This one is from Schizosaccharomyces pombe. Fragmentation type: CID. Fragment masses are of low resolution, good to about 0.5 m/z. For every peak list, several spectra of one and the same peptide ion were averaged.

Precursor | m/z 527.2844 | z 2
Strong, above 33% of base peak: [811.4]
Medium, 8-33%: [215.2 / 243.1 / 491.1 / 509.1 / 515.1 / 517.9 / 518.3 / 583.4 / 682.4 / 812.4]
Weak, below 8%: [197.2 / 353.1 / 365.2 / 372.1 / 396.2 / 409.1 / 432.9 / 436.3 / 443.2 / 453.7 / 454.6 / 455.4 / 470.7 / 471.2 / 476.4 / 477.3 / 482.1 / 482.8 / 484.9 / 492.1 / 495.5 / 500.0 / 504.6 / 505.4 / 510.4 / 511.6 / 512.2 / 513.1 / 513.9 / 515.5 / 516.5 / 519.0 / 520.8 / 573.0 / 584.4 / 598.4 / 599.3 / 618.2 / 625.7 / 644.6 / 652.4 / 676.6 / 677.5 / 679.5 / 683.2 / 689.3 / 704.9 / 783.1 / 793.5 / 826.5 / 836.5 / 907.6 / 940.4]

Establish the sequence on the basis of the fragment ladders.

The 2+ precursor ion, m/z 527.2844, has neutral mass 1052.554 Da.

The y ladder begins at 19.018 (water plus a proton) and is read from the C-terminus:
y 365.2: +346.2 = a gap that this step does not resolve
y 436.3: +71.1 = A
y 583.4: +147.1 = F
y 682.4: +99.0 = V
y 811.4: +129.0 = E
y 940.4: +129.0 = E
MH+ - last y ion: 113.2 = L/I

b fragments, read from the N-terminus, starting with one proton (1.007):
b2 243.1: +242.1 = perhaps E + L/I, or K/Q + N (order unknown)
b3 372.1: +129.0 = E
b4 471.2: +99.1 = V
b5 618.2: +147.0 = F
b6 689.3: +71.1 = A
b7 836.5: +147.2 = F
Last b ion to MH+ minus water: 199.1 = perhaps A + K/Q (order unknown)

Putting the steps together: LEEVFAF[199.1]. This is not a full sequence. Read L as L or I.

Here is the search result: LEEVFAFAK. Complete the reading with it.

199.1 Da is AK, whose residues add up to 199.132.
Total: 1052.554 Da calculated, 1052.554 Da from the precursor.

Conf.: very high
Interpreted peaks:
215.2 → a_2+
243.1 → b_2+
365.2 → y_3+
372.1 → b_3+
436.3 → y_4+
443.2 → a_4+
471.2 → b_4+
518.3 → parent-H2O++
583.4 → y_5+
584.4 → y_5+ isotope
618.2 → b_5+
682.4 → y_6+
689.3 → b_6+
811.4 → y_7+
812.4 → y_7+ isotope
836.5 → b_7+
940.4 → y_8+